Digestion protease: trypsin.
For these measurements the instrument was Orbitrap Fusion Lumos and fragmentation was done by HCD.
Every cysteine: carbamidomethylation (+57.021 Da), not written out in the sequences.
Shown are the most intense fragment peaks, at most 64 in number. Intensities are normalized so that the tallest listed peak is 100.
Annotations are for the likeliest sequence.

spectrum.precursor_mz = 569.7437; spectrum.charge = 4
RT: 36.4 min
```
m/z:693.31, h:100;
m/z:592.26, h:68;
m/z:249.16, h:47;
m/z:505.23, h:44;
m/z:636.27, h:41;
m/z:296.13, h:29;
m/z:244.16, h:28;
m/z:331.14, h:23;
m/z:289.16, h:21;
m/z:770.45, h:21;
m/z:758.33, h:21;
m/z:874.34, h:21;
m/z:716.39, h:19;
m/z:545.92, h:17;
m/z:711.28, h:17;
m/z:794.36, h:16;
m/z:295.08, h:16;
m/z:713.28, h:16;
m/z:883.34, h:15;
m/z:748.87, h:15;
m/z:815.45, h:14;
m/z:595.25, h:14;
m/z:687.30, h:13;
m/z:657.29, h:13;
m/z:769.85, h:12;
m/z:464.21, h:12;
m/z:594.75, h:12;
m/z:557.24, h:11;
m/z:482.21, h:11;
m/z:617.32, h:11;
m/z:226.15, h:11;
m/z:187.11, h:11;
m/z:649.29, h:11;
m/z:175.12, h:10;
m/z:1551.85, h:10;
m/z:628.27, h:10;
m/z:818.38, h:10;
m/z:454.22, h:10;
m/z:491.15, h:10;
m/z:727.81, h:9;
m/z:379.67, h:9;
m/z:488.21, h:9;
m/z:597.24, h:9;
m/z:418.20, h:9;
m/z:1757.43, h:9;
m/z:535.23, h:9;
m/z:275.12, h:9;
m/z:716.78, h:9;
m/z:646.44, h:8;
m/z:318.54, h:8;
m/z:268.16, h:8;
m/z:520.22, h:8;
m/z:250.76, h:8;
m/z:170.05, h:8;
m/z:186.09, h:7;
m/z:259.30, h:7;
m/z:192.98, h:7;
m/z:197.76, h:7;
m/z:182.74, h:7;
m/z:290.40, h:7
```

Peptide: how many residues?
A total of 19 residues.

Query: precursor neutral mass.
Neutral mass = 4 × (m/z − 1.00728) = 2274.946 Da.

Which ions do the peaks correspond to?
m/z 175.12: y1 +R
m/z 289.16: y2 +N
m/z 418.20: y3 +E
m/z 505.23: y4 +S
m/z 592.26: y5 +S
m/z 693.31: y6 +T
m/z 794.36: y7 +T
m/z 296.13: b3 +TGH
m/z 482.21: b4 +W
m/z 597.24: b5 +D
m/z 711.28: b6 +N
m/z 874.34: b7 +Y
m/z 594.75: b10(2+) +KDA
m/z 488.21: y4-NH3
m/z 454.22: a4
m/z 595.25: b10(2+) 13C

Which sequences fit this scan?
1. TGHWDNYKDAM[Oxidation]FTTSSENR 0.99

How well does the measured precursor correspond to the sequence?
m/z calculated: 569.7473. Resulting error: -6.3 ppm.

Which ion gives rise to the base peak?
At m/z 693.31: y6, corresponding to the last 6 residues (TSSENR), charge 1+.